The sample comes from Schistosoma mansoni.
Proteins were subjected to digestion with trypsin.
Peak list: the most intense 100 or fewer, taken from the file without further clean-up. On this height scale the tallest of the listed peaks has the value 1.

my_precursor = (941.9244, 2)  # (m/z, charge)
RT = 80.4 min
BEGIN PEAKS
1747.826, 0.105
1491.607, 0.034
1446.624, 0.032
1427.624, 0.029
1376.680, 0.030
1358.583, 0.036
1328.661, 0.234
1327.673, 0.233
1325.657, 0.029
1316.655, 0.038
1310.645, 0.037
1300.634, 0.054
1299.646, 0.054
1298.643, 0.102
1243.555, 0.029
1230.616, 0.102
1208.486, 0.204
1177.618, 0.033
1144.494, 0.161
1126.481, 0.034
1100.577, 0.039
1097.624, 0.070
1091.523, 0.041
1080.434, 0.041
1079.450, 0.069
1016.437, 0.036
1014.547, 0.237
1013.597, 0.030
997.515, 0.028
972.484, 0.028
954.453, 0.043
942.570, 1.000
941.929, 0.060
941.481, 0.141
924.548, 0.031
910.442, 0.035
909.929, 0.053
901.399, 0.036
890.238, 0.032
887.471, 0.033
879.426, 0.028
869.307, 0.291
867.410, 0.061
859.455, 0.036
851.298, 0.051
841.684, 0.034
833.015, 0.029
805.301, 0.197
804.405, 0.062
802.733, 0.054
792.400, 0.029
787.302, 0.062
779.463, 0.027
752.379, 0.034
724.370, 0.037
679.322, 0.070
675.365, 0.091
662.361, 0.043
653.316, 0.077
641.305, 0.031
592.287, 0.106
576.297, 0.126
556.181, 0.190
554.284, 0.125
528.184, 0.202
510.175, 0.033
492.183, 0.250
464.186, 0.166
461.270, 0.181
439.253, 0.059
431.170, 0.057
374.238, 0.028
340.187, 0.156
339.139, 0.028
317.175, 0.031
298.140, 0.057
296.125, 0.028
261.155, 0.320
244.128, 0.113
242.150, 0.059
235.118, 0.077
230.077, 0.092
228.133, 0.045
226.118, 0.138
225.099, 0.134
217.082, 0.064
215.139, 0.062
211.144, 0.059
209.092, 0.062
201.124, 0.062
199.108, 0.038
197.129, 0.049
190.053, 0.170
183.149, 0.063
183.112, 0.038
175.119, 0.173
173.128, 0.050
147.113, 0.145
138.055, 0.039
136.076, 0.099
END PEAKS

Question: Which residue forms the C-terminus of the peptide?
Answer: Lysine, K.

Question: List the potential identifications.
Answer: [Acetyl]-M[Oxidation]NDHPSEPLEVDSLNK
ID confidence: firm, 99%

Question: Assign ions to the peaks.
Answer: 147.113 y1, 190.053 b1, 244.128 y2-17, 261.155 y2, 340.187 EPL internal, 374.238 y3, 439.253 PLEV internal, 461.270 y4, 464.186 NDHP internal, 492.183 b4-64, 528.184 a4, 554.284 PLEVD internal, 556.181 b4, 576.297 y5, 653.316 PSEPLE internal, 675.365 y6, 804.405 y7, 851.298 b7-18, 869.307 b7, 909.929 prec-64^2, 941.929 prec^2, 997.515 y9-17, 1014.547 y9, 1079.450 b9, 1144.494 b10-64, 1208.486 b10, 1230.616 y11, 1243.555 b11-64, 1310.645 y12-17, 1327.673 y12, 1358.583 b12-64, 1491.607 b13-18

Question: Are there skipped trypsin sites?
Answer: It has none.

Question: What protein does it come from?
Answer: Small integral membrane protein 15 (G4VAZ8), residues 1 to 16.

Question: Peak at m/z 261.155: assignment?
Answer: What appears at m/z 261.155 is y2, namely the last 2 residues (NK), charge 1+.